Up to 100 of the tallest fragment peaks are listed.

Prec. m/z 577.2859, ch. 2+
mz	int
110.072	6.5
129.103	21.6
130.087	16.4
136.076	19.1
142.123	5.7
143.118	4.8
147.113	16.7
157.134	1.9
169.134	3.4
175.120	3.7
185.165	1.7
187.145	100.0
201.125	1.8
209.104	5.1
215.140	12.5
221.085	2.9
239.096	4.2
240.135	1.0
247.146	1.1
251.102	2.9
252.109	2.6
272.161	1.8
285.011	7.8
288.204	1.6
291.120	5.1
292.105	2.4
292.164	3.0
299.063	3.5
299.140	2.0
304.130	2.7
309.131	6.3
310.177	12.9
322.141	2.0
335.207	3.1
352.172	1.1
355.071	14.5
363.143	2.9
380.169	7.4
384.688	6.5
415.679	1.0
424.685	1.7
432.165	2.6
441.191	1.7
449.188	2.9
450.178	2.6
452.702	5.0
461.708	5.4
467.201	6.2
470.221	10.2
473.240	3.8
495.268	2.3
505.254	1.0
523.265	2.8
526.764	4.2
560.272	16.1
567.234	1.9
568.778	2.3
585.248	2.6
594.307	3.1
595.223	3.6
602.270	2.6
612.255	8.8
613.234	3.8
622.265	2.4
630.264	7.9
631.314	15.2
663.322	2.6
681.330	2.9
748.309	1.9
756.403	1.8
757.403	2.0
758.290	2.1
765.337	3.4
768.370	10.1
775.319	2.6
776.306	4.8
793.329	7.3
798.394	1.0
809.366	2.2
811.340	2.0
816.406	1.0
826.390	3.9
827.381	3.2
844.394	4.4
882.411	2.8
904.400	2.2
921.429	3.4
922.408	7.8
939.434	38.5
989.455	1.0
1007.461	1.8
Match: TIGNHASYYK (secure, 99%)
PTMs: none | Calculated mass: 1152.5564 Da | Organism: Homo sapiens | Neutral mass: 1152.557 Da | Order not fixed by the main ion series: none
Annotated peaks:
| m/z | ion |
|---|---|
| 147.113 | y1 |
| 310.177 | y2 |
| 473.240 | y3 |
| 560.272 | y4 |
| 631.314 | y5 |
| 768.370 | y6 |
| 384.688 | y6(2+) |
| 882.411 | y7 |
| 939.434 | y8 |
| 470.221 | y8(2+) |
| 526.764 | y9(2+) |
| 215.140 | b2 |
| 272.161 | b3 |
| 523.265 | b5 |
| 681.330 | b7 |
| 844.394 | b8 |
| 1007.461 | b9 |
| 129.103 | y1-18 |
| 130.087 | y1-17 |
| 292.164 | y2-18 |
| 921.429 | y8-18 |
| 922.408 | y8-17 |
| 461.708 | y8-17(2+) |
| 505.254 | b5-18 |
| 663.322 | b7-18 |
| 826.390 | b8-18 |
| 989.455 | b9-18 |
| 187.145 | a2 |
| 495.268 | a5 |
| 816.406 | a8 |
| 568.778 | parent-17(2+) |
| 209.104 | internal HA |
| 251.102 | internal SY |
| 252.109 | internal NH |
| 304.130 | internal ASY-18 |
| 309.131 | internal GNH |
| 322.141 | internal ASY |
| 380.169 | internal GNHA |
| 110.072 | immonium H |
| 136.076 | immonium Y |

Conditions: This one is from Homo sapiens. Fragmentation method: HCD.